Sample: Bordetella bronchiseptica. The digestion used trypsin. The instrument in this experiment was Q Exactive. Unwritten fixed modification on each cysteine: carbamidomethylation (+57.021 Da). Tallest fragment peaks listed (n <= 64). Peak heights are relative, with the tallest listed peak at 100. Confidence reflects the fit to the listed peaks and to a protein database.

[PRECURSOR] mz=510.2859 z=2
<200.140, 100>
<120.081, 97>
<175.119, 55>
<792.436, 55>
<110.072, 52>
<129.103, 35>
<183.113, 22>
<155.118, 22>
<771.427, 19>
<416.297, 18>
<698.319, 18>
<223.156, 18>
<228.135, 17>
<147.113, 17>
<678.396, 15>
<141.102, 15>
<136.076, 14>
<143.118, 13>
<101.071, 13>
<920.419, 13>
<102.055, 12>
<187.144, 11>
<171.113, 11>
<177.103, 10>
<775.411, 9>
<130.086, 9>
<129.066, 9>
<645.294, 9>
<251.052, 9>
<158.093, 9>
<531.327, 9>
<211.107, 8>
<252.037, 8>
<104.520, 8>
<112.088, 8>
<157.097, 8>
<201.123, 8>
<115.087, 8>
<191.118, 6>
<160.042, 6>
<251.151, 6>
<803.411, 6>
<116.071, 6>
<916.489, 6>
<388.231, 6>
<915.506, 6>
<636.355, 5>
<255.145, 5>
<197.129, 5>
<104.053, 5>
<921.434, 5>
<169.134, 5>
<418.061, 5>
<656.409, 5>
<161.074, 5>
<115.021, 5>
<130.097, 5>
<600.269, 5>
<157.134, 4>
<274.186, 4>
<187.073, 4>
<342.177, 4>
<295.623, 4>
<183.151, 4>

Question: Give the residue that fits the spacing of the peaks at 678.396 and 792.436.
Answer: The gap comes to 114.040. The residue that fits is asparagine (N), residue mass 114.043.

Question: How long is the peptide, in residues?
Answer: Its length is 8 residues.

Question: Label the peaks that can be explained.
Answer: {"112.088": "immonium R-NH3", "120.081": "immonium F", "158.093": "y1-NH3", "175.119": "y1", "200.140": "a2", "211.107": "b2-NH3", "228.135": "b2", "342.177": "b3", "416.297": "y3", "531.327": "y4", "678.396": "y5", "775.411": "y6-NH3", "792.436": "y6"}

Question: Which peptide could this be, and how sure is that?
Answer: {"NINFDLKR": "99%"}

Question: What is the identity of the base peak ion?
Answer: The ion observed at m/z 200.140 is a2. It represents the first 2 residues (NI), charge 1+, minus CO.